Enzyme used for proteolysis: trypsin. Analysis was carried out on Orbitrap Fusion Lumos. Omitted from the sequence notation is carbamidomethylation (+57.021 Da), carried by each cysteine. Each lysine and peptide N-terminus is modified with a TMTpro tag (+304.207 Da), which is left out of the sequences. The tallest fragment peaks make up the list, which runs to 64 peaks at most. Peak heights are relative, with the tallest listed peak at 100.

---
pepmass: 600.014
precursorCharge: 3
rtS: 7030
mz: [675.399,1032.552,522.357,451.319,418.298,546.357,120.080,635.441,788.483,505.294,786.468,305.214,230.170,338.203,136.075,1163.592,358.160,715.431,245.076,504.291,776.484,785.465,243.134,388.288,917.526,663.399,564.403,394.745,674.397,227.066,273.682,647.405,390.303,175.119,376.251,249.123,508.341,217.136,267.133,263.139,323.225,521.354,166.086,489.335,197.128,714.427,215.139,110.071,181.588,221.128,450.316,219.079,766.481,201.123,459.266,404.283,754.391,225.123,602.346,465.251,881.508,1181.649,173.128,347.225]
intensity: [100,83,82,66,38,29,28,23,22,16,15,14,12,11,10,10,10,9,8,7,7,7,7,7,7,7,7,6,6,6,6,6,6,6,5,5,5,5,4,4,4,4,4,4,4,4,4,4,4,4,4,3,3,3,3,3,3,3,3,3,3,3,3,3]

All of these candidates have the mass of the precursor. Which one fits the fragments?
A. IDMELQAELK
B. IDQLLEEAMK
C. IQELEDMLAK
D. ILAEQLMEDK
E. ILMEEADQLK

Candidate C.

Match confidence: very high
Ion assignments: 675.399 -> b3 | 1032.552 -> b6 | 522.357 -> y2 | 451.319 -> y1 | 418.298 -> b1 | 546.357 -> b2 | 635.441 -> y3 | 788.483 -> b4 | 305.214 -> whole tag | 1163.592 -> b7 | 358.160 -> internal LED | 245.076 -> internal ED | 243.134 -> internal EL | 917.526 -> b5 | 227.066 -> internal ED-H2O | 647.405 -> a3 | 390.303 -> a1 | 215.139 -> internal EL-CO | 766.481 -> y4 | 225.123 -> internal EL-H2O | 881.508 -> y5